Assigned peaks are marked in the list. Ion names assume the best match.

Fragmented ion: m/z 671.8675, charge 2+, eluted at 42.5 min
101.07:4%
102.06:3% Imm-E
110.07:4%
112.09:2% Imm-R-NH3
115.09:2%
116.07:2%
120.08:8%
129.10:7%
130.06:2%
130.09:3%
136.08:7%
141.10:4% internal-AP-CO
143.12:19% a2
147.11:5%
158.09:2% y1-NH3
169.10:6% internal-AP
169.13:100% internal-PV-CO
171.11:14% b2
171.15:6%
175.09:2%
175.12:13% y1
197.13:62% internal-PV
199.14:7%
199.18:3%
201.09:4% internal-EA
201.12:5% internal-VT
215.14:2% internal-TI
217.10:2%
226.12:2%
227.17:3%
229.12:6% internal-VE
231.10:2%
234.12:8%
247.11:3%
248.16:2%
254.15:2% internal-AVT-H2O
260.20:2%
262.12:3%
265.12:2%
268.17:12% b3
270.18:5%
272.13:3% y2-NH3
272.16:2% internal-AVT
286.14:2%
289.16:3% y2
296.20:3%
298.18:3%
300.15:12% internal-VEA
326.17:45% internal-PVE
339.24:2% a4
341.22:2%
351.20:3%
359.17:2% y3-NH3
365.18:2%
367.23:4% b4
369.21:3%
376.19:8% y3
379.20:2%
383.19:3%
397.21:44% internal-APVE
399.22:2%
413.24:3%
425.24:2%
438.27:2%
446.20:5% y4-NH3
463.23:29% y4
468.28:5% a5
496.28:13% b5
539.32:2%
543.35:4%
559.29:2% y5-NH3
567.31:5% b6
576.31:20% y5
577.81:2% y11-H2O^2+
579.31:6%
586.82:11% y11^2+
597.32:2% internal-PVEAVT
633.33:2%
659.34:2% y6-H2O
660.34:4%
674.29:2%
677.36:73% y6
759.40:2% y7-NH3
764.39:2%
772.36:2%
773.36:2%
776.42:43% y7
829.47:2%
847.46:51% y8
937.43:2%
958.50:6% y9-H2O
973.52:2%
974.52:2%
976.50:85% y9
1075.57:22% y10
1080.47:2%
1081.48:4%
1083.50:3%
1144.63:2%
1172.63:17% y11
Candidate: VAPVEAVTISSNR (prob. 99%)
Formula: C57H99N17O20 | Calculated monoisotopic mass: 1341.7252 Da | Precursor error: -3.6 ppm | Bond coverage: 11 of 12 | From protein: DNA-binding protein modulo (mod, P13469) | Neutral mass: 1341.720 Da

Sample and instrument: Sample species: Drosophila melanogaster. The digesting enzyme was trypsin. Measured on Q Exactive (HCD).